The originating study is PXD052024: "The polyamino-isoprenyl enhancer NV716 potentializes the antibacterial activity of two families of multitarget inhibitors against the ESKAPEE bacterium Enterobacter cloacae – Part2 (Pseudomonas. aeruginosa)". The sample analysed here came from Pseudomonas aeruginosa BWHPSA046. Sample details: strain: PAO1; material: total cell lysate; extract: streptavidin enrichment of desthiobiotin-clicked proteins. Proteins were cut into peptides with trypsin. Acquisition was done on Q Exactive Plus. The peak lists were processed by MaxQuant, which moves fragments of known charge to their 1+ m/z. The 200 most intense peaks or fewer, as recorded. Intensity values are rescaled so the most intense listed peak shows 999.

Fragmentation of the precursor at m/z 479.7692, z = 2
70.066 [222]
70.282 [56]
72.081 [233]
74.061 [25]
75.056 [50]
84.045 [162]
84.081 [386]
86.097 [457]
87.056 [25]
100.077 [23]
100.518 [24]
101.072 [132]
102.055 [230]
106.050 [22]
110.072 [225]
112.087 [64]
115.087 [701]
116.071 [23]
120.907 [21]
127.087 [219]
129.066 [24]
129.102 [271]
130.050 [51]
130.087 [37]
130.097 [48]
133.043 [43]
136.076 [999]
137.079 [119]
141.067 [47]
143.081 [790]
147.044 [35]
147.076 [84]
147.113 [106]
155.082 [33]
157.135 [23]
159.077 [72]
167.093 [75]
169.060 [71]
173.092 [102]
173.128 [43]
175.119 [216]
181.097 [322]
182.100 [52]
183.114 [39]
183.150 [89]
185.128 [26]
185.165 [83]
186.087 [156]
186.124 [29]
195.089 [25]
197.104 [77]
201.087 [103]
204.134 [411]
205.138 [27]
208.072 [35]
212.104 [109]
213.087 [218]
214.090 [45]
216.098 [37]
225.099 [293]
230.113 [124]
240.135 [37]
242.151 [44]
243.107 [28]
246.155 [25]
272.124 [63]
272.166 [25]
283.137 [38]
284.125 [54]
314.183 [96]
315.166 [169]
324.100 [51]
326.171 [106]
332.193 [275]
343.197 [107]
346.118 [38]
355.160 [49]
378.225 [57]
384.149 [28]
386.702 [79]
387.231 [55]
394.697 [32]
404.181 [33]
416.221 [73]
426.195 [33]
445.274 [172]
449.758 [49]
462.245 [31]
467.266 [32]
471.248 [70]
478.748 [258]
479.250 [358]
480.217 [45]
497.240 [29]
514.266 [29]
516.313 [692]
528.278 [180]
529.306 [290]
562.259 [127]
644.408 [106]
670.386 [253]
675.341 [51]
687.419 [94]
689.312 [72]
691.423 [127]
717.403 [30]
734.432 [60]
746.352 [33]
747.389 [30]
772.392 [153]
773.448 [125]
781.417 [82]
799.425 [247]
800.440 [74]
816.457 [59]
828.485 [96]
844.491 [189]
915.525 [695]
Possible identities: no peptide assigned